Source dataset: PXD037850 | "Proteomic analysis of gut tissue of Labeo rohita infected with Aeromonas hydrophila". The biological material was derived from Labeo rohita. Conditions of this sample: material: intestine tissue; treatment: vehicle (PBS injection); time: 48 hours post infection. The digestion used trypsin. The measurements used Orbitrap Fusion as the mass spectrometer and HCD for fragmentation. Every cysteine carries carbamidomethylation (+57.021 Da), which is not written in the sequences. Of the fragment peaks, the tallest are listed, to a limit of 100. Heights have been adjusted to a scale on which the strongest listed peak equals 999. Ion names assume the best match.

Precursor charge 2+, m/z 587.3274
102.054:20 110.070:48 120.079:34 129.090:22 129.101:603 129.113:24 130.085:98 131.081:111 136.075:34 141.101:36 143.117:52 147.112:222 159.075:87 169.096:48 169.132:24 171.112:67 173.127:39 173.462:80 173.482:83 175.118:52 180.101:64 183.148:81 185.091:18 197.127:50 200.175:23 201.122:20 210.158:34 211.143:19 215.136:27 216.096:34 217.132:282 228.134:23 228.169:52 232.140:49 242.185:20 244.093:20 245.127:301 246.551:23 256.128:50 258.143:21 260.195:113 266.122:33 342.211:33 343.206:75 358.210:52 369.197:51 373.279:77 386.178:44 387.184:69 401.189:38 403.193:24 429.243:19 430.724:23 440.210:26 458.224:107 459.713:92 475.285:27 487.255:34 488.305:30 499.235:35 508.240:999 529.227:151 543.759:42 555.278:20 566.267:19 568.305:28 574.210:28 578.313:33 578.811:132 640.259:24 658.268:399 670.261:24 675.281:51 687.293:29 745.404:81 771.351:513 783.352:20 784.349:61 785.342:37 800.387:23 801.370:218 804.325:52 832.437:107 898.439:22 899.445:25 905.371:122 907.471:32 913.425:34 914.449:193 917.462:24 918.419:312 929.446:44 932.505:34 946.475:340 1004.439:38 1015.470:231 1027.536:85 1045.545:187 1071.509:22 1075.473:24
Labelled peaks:
147.112	y1
260.195	y2
373.279	y3
488.305	y4
745.404	y7
832.437	y8
946.475	y9
1045.545	y10
228.169	b2
342.211	b3
429.243	b4
801.370	b8
401.189	b8(2+)
914.449	b9
1027.536	b10
129.101	y1-H2O
130.085	y1-NH3
242.185	y2-H2O
929.446	y9-NH3
210.158	b2-H2O
211.143	b2-NH3
783.352	b8-H2O
784.349	b8-NH3
200.175	a2
578.313	prec-H2O(2+)
578.811	prec-NH3(2+)
216.096	int SGA
102.054	immonium E
Proposed sequence: KVNSGAEDILK (99%)
Formula: C50H88N14O18 | Calculated mass: 1172.6401 Da | Explained intensity: 33% | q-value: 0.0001 | Measured neutral mass: 1172.640 Da | Order not shown by the fragments: G5-E7
Another precursor seems to contribute: SAPFIECHGR [z=2] - b2 159.075, y1 175.118, y2 232.140, b3 256.128, y3 369.197, b4 403.193, y4 529.227, y5 658.268, y6 771.351, y7 918.419, y8 1015.470